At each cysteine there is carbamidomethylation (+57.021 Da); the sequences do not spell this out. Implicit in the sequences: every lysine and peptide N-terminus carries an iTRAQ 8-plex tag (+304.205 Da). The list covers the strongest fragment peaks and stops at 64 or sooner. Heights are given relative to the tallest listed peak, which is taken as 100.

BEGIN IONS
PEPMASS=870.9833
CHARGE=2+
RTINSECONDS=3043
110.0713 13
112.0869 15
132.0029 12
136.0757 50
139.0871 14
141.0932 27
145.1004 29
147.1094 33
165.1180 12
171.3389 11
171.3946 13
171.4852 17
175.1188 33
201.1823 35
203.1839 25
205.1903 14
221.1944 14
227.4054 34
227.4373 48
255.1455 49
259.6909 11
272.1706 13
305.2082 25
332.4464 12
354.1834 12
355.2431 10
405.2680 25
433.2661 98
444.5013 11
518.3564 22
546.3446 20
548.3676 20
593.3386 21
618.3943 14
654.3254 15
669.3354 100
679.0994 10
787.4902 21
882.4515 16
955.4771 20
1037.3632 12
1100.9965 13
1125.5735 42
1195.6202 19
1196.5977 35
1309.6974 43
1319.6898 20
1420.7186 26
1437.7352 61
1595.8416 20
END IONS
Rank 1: QLAGLVADYYAPR (99%)
Molecular formula: C73[13C]7H125N20[15N]O22
Precursor error: +0.4 ppm
Bond coverage: 6 of 12
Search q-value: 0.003
Precursor neutral mass: 1739.952 Da
Order taken from the database: A3-L5, V6-D8, Y9-A11
Assignments: 669.3354 y5 | 433.2661 b1 | 136.0757 imm. Y | 255.1455 y2-NH3 | 175.1188 y1 | 518.3564 a2 | 787.4902 b5 | 546.3446 b2 | 1195.6202 y11 | 112.0869 imm. R-NH3 | 272.1706 y2

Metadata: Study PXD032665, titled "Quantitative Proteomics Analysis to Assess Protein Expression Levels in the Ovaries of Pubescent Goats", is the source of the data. Organism of origin: Capra hircus. Recorded for this sample: strain: Anhui white goat; material: ovary; itraq mix: prepubertal and pubertal ovaries. The protease here was trypsin. Run on Q Exactive HF.